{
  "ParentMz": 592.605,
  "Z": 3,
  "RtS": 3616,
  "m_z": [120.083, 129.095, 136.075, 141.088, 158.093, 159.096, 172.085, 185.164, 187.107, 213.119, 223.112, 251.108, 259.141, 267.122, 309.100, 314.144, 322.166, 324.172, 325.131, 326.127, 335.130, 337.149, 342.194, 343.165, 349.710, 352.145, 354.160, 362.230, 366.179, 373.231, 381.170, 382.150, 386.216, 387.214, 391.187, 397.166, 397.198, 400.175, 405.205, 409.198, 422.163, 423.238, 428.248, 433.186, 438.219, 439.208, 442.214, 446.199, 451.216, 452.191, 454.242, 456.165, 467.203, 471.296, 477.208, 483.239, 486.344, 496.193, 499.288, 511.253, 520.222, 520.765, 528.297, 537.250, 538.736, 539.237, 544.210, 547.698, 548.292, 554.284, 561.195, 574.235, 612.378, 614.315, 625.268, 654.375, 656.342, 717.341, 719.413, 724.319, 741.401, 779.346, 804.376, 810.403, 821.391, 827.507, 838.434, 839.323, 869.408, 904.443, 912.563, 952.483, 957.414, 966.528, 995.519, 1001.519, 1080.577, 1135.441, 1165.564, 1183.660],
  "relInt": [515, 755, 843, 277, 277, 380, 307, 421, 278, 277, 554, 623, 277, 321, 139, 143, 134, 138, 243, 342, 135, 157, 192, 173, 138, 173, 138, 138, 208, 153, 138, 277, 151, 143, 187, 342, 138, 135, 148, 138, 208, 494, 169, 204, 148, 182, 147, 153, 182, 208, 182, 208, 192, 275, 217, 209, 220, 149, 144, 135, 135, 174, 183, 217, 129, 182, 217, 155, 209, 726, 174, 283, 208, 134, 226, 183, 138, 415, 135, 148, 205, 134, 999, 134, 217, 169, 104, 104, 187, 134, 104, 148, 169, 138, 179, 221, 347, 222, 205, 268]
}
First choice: NGGNLGESGSVSYMFTR, probability 0.90
Theoretical neutral mass: 1774.7944 Da; Bond coverage: 4 of 16; From protein: Probable transcriptional regulatory protein Cgl1663/cg1872 (Cgl1663, Q8NPZ8); Residues: 121-137; Organism: Corynebacterium glutamicum; Measured neutral mass: 1774.793 Da; Residues whose order the peaks leave open: N1-V11, F15-R17
Assigned peaks: 120.083 immonium F, 136.075 immonium Y, 158.093 y1-NH3, 259.141 y2-NH3, 325.131 b4-H2O, 423.238 y3, 537.250 y4-NH3, 554.284 y4, 625.268 b7-NH3, 717.341 y5, 804.376 y6

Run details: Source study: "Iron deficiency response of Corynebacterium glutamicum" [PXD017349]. Taxon: Corynebacterium glutamicum ATCC 13032. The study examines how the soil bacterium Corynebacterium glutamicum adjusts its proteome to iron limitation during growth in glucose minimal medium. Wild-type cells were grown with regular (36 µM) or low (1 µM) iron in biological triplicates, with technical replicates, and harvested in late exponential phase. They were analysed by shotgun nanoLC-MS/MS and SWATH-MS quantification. Conditions of this sample: strain: ATCC 13032; genotype: wild type; material: cells; medium: glucose minimal medium; time: late exponential phase; treatment: regular iron; dose: 36 µM iron. The proteins were cleaved with trypsin. Source instrument: TripleTOF 6600.